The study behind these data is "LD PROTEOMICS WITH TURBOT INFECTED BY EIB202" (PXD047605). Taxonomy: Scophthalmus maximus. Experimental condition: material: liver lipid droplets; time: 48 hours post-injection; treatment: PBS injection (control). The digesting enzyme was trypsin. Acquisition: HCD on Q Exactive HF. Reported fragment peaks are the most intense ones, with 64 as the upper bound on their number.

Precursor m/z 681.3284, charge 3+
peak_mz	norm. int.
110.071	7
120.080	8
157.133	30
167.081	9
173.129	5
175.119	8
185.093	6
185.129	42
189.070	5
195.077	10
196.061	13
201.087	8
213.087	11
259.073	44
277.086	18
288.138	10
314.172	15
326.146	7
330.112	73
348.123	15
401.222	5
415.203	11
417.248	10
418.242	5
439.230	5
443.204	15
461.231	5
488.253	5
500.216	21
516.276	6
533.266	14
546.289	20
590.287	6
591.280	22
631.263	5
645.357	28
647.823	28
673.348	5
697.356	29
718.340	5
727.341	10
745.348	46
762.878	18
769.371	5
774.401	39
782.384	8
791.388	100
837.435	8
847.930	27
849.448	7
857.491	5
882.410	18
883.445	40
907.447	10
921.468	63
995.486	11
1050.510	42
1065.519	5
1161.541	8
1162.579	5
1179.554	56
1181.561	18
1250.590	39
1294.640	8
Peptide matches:
1) EM(+15.99)ALGMVIGELHPDDRDK - 99%
Modified residues: oxidation on M2
Formula: C85H140N24O30S2
Theoretical neutral mass: 2040.9609 Da
Error: +1.2 ppm
Intensity explained: 58%
Observed mass: 2040.963 Da
Interpreted peaks:
y3: 418.24
y4: 533.27
y6: 745.35
y7: 882.41
y8: 995.49
y10: 1181.56
y10++: 591.28
y11: 1294.64
y11++: 647.82
y12++: 697.36
y13++: 762.88
y14++: 791.39
y15++: 847.93
y16++: 883.45
b2: 277.09
b3: 348.12
y6-H2O: 727.34
y14-H2O++: 782.38
b2-CH4SO: 213.09
b2-H2O: 259.07
b3-H2O: 330.11
b5-H2O: 500.22
b6-H2O: 631.26
internal AL-CO: 157.13
internal AL: 185.13
internal GM: 189.07
internal GMV: 288.14
internal LGMV: 401.22
H immonium: 110.07